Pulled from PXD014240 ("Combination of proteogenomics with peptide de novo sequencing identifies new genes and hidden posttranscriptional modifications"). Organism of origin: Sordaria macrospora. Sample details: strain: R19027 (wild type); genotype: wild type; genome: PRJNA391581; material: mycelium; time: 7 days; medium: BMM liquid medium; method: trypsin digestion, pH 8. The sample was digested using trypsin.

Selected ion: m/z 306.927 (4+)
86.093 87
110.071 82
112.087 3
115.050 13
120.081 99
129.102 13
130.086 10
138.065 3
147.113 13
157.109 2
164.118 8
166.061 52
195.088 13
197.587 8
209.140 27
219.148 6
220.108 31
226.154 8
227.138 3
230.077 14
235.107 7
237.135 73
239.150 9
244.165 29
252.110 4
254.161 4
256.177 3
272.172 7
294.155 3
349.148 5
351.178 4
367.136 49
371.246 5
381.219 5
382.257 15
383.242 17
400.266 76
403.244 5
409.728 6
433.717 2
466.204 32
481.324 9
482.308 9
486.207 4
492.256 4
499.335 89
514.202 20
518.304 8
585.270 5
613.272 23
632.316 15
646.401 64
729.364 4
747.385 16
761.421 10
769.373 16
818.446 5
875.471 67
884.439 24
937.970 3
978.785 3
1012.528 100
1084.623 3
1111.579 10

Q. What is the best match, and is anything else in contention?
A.
#1 IVHGGDFVRPK (prob. 99%)

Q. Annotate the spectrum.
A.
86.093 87 ?
110.071 82 H immonium
112.087 3 R-NH3 immonium
115.050 13 internal GG
120.081 99 F immonium
129.102 13 y_1-H2O
130.086 10 y_1-NH3
138.065 3 ?
147.113 13 y_1
157.109 2 ?
164.118 8 ?
166.061 52 ?
195.088 13 internal HG
197.587 8 ?
209.140 27 internal VH-CO
219.148 6 ?
220.108 31 ?
226.154 8 y_2-H2O
227.138 3 y_2-NH3
230.077 14 internal GGD
235.107 7 ?
237.135 73 internal VH
239.150 9 ?
244.165 29 y_2
252.110 4 internal HGG
254.161 4 internal RP
256.177 3 internal VR
272.172 7 ?
294.155 3 internal VHG
349.148 5 ?
351.178 4 internal VHGG
367.136 49 internal HGGD
371.246 5 ?
381.219 5 y_6(2+)
382.257 15 y_3-H2O
383.242 17 y_3-NH3
400.266 76 y_3
403.244 5 internal FVR
409.728 6 y_7(2+)
433.717 2 ?
466.204 32 ?
481.324 9 y_4-H2O
482.308 9 y_4-NH3
486.207 4 ?
492.256 4 ?
499.335 89 y_4
514.202 20 ?
518.304 8 ?
585.270 5 ?
613.272 23 ?
632.316 15 ?
646.401 64 y_5
729.364 4 ?
747.385 16 ?
761.421 10 y_6
769.373 16 ?
818.446 5 y_7
875.471 67 y_8
884.439 24 ?
937.970 3 ?
978.785 3 ?
1012.528 100 y_9
1084.623 3 ?
1111.579 10 y_10

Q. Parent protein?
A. Probable acetate kinase (SMACR_04303, A0A8S8ZY34), residues 123 to 133.